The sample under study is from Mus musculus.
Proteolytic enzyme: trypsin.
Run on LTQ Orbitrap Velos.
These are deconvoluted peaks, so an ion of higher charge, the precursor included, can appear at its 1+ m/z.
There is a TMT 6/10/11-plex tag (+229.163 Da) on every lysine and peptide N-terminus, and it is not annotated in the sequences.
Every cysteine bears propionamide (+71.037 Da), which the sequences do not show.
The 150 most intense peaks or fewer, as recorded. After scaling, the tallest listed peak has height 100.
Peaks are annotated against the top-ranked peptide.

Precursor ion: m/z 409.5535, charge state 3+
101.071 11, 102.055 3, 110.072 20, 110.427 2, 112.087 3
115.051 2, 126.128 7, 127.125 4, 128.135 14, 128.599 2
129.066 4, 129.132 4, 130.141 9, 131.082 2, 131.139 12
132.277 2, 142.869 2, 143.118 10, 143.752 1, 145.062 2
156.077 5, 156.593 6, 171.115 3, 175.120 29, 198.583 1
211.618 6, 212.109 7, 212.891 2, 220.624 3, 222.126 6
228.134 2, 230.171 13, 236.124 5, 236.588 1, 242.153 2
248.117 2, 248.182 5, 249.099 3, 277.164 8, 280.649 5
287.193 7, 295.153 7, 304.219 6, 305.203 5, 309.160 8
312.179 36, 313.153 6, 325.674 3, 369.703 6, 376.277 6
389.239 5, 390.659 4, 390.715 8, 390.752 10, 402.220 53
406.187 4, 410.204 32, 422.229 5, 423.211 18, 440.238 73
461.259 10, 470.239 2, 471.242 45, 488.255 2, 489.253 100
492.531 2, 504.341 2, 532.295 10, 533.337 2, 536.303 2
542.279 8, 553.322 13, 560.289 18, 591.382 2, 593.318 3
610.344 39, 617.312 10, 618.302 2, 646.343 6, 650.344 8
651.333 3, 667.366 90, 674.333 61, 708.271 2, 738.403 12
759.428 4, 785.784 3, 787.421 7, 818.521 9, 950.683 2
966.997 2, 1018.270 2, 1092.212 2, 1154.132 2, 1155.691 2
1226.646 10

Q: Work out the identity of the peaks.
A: 101.071 imm. Q, 110.072 imm. H, 112.087 imm. R-NH3, 115.051 internal-GG, 126.128 tag reporter, 127.125 tag reporter, 128.135 tag reporter, 129.066 internal-AG, 129.132 tag reporter, 130.141 tag reporter, 131.139 tag reporter, 143.118 internal-GL-CO, 156.593 y2 2+, 171.115 internal-GL, 175.120 y1, 212.109 y3-NH3 2+, 220.624 y3 2+, 228.134 internal-GGL, 230.171 tag ion, 277.164 y4 2+, 287.193 b1, 295.153 y2-NH3, 312.179 y2, 325.674 y6-NH3 2+, 369.703 y7 2+, 402.220 b2, 422.229 y3-H2O, 423.211 y3-NH3, 440.238 y3, 461.259 a3, 471.242 b3-H2O, 489.253 b3, 532.295 a4, 542.279 b4-H2O, 553.322 y4, 560.289 b4, 593.318 y5-NH3, 610.344 y5, 617.312 b5, 646.343 a6, 650.344 y6-NH3, 667.366 y6, 674.333 b6, 738.403 y7, 787.421 b7, 1226.646 p

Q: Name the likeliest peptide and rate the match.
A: GN(+0.98)SAGGLQHR
Confidence: confident

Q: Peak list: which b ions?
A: b1, b2, b3, b4, b5, b6 and b7.

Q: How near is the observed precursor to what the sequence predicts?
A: Referenced to the computed m/z of 409.5528, the error is +1.7 ppm.

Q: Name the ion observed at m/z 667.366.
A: The peak at m/z 667.366 belongs to y6, i.e. the last 6 residues (GGLQHR), charge 1+.